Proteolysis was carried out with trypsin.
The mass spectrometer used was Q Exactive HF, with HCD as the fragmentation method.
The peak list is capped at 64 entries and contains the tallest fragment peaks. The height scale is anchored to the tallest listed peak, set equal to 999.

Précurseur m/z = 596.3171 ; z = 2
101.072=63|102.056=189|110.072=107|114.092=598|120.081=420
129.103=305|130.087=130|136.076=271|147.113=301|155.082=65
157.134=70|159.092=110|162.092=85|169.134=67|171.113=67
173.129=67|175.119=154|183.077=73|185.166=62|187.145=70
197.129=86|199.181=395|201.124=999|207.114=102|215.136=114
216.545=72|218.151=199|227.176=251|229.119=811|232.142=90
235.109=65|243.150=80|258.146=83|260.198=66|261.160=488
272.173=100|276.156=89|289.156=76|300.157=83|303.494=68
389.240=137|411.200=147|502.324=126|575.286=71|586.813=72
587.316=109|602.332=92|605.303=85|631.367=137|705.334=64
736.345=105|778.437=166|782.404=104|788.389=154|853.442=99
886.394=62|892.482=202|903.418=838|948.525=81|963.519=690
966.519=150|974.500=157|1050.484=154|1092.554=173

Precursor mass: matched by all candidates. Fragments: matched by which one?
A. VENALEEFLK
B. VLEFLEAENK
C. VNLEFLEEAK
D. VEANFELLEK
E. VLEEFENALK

D, peptide VEANFELLEK.

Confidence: almost certain
Annotation: [(147.113, "y1"), (276.156, "y2"), (389.240, "y3"), (502.324, "y4"), (631.367, "y5"), (778.437, "y6"), (892.482, "y7"), (963.519, "y8"), (1092.554, "y9"), (229.119, "b2"), (300.157, "b3"), (129.103, "y1-H2O"), (130.087, "y1-NH3"), (258.146, "y2-H2O"), (201.124, "a2"), (587.316, "p-H2O++"), (102.056, "immonium E"), (120.081, "immonium F")]